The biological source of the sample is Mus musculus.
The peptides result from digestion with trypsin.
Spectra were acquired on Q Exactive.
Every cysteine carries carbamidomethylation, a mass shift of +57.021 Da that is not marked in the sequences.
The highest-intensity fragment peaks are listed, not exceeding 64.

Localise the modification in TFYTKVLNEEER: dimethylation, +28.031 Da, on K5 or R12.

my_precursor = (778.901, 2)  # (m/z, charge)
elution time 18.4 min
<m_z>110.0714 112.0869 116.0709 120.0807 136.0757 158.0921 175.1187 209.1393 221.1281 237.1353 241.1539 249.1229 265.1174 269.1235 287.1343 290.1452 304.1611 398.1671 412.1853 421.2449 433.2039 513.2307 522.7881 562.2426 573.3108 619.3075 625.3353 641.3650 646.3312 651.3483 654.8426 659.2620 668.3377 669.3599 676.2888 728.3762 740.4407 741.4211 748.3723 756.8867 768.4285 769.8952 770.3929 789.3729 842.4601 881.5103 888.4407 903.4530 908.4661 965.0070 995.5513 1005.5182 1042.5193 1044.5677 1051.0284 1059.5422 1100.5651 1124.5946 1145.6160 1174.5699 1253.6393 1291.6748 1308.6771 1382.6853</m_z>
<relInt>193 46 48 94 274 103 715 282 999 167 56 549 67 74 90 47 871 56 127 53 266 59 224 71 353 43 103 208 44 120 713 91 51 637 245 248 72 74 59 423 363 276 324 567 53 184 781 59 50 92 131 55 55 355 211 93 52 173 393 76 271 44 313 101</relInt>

Localization to K5 is in line with y1 at 175.1187, y2 at 304.1611 and y7 at 888.4407; localization to R12 is not. site: K5 | peptide: TFYTK[Dimethyl]VLNEEER.

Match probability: 90%
Matched peaks:
  112.0869 immonium R-NH3
  120.0807 immonium F
  136.0757 immonium Y
  158.0921 y1-NH3
  175.1187 y1
  221.1281 a2
  249.1229 b2
  265.1174 int(YT)
  287.1343 y2-NH3
  304.1611 y2
  412.1853 b3
  421.2449 int(YTK[Dimethyl])
  433.2039 y3
  513.2307 b4
  522.7881 y8 2+
  562.2426 y4
  573.3108 y9 2+
  641.3650 a5
  646.3312 y10-NH3 2+
  651.3483 b5-H2O
  654.8426 y10 2+
  659.2620 y5-NH3
  669.3599 b5
  676.2888 y5
  728.3762 y11 2+
  768.4285 b6
  769.8952 precursor-H2O 2+
  770.3929 precursor-NH3 2+
  789.3729 y6
  881.5103 b7
  888.4407 y7
  995.5513 b8
  1044.5677 y8
  1124.5946 b9
  1145.6160 y9
  1253.6393 b10
  1308.6771 y10
  1382.6853 b11